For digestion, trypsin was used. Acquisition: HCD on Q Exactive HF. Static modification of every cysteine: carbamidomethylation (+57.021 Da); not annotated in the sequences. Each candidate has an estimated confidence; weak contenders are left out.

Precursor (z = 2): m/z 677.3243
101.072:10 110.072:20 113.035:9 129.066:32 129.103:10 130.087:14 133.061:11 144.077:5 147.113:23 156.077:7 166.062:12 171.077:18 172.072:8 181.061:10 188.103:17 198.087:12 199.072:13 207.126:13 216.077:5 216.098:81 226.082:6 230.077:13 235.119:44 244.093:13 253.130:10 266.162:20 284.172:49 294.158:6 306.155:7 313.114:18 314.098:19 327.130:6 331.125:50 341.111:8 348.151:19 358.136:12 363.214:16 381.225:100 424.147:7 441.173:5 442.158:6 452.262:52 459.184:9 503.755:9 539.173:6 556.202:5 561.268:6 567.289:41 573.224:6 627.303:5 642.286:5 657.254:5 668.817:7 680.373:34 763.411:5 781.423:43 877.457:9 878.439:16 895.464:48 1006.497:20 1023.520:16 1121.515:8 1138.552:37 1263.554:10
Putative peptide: TNDQNTLDAPHK (confidence 99%)
Chemical formula: C55H88N18O22; Monoisotopic mass: 1352.6321 Da; Explained intensity: 82%; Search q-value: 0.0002; Observed mass: 1352.634 Da
Identified fragments: {"y3": 381.225, "b2": 216.098, "y4": 452.262, "b3": 331.125, "y2": 284.172, "y8": 895.464, "internal PH": 235.119, "y7": 781.423, "y5": 567.289, "y10": 1138.552, "y6": 680.373, "y1": 147.113, "immonium H": 110.072, "y2-H2O": 266.162, "y9-NH3": 1006.497, "b3-NH3": 314.098, "b3-H2O": 313.114, "a2": 188.103, "y9": 1023.520, "y8-NH3": 878.439, "y3-H2O": 363.214, "y1-NH3": 130.087, "internal DQ": 244.093, "b2-NH3": 199.072, "internal ND": 230.077, "internal PH-CO": 207.126, "b2-H2O": 198.087, "internal NDQ": 358.136, "y1-H2O": 129.103, "immonium Q": 101.072, "b4": 459.184, "y8-H2O": 877.457, "y9-NH3²⁺": 503.755, "y10-NH3": 1121.515, "internal APH": 306.155, "p-NH3²⁺": 668.817, "y10-NH3²⁺": 561.268, "b5": 573.224, "b4-NH3": 442.158, "y7-H2O": 763.411, "b6-NH3": 657.254, "b5-NH3": 556.202, "b4-H2O": 441.173}